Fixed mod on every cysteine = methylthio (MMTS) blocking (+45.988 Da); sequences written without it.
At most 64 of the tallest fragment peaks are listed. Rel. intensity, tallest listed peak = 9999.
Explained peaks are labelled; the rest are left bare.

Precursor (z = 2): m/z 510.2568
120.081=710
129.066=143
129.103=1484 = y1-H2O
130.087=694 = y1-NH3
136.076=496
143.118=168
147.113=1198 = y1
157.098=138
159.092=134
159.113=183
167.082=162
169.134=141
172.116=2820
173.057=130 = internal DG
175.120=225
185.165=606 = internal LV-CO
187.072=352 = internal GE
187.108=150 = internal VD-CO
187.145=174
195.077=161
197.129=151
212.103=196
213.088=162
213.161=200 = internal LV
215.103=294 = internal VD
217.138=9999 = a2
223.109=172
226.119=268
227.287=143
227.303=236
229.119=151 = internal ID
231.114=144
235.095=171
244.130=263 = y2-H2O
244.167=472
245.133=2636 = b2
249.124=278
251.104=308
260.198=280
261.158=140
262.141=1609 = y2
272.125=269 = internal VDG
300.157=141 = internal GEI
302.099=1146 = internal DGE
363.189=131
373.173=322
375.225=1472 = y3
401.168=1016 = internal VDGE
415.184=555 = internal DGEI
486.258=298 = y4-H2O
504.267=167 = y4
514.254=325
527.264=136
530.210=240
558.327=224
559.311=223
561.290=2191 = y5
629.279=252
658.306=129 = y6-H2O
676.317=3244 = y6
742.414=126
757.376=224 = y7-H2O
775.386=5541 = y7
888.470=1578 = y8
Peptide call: MLVDGEIDK
Confidence in the match: 0.99
Mass error: -1.4 ppm; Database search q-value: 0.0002; Precursor neutral mass: 1018.499 Da

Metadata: The sample was sourced from Arabidopsis thaliana. Sample details: strain: Col-0; material: seedlings, 7-day-old; extract: streptavidin pull-down of biotinylated proteins, on-bead trypsin digest. Protein cleavage by trypsin. Instrument = Orbitrap Exploris 480; fragmentation = HCD.